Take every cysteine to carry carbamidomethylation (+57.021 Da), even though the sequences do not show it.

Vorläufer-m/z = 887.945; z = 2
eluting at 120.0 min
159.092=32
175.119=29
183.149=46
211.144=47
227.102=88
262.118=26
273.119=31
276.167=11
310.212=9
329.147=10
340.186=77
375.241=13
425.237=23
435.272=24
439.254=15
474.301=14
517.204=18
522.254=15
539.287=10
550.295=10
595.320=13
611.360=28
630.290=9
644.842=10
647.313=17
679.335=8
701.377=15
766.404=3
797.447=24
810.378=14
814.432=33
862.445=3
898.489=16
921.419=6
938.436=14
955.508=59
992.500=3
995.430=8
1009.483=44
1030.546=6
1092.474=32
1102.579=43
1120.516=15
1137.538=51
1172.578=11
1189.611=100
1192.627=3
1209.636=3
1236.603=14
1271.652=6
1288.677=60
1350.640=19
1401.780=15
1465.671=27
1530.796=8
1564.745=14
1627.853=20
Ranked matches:
  PLVDNVQAQMEDLFR (near certain, 99%)
Modified residues: none
Calculated mass: 1773.8720 Da
Share of listed intensity explained: 34%
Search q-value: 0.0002
Taxon: Salmo salar
Observed mass: 1773.875 Da
Stretches of unproven order: P1-L2, L13-F14
Fragment assignments:
- y1, 175.119
- a2, 183.149
- b2, 211.144
- b3, 310.212
- internal VDN, 329.147
- b4, 425.237
- y3, 435.272
- b5-17, 522.254
- b5, 539.287
- y4, 550.295
- y5, 679.335
- b7, 766.404
- y6, 810.378
- y7-17, 921.419
- y7, 938.436
- y8, 1009.483
- y9-17, 1120.516
- y9, 1137.538
- y10, 1236.603
- y11, 1350.640
- y12, 1465.671
- y13, 1564.745

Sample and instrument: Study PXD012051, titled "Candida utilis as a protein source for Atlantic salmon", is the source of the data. Organism of origin: Salmo salar. Conditions of this sample: material: blood plasma. Digestion was done with trypsin. Spectra from Q Exactive.